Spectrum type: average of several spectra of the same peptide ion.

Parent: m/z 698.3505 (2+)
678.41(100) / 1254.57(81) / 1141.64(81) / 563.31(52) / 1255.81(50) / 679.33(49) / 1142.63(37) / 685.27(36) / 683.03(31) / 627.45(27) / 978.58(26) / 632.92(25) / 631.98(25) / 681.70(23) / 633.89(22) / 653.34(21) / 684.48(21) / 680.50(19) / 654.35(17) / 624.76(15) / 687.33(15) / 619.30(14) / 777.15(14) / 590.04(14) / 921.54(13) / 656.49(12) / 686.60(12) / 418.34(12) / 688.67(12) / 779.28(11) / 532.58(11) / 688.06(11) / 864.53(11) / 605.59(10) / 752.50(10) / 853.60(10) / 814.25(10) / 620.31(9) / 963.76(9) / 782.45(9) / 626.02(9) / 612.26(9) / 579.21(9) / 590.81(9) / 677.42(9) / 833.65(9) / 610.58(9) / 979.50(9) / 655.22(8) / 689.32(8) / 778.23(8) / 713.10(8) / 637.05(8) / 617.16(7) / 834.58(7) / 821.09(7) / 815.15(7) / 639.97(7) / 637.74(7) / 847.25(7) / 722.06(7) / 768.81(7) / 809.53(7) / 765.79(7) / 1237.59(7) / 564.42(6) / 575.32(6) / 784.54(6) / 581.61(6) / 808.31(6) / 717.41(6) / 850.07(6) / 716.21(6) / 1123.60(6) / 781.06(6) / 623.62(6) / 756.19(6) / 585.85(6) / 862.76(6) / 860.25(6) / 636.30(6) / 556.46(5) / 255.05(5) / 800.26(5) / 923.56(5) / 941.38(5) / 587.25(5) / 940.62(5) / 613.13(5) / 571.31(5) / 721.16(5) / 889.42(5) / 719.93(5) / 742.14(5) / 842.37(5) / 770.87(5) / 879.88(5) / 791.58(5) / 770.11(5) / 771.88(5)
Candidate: (+28.03)-IIYGGSVN(+0.98)GGNC(+57.02)K(+28.03), firm
Bond coverage: 8 of 12
Fragment matches:
y5 563.31
y6 +N(+0.98) 678.41
y8 +SV 864.53
y9 +G 921.54
y10 +G 978.58
y11 +Y 1141.64
y12 +I 1254.57
b3 +(+28.03)-IIY 418.34
b5 +GG 532.58
b6 +S 619.30
b8 +VN(+0.98) 833.65
y11-18 1123.60
y12-17 1237.59
y5 iso1 564.42
y6 iso1 679.33
y10 iso1 979.50
y11 iso1 1142.63

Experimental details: organism=Arabidopsis thaliana. Note that fragmentation was by CID. Fragments were measured at unit resolution, so match them within 0.5 m/z.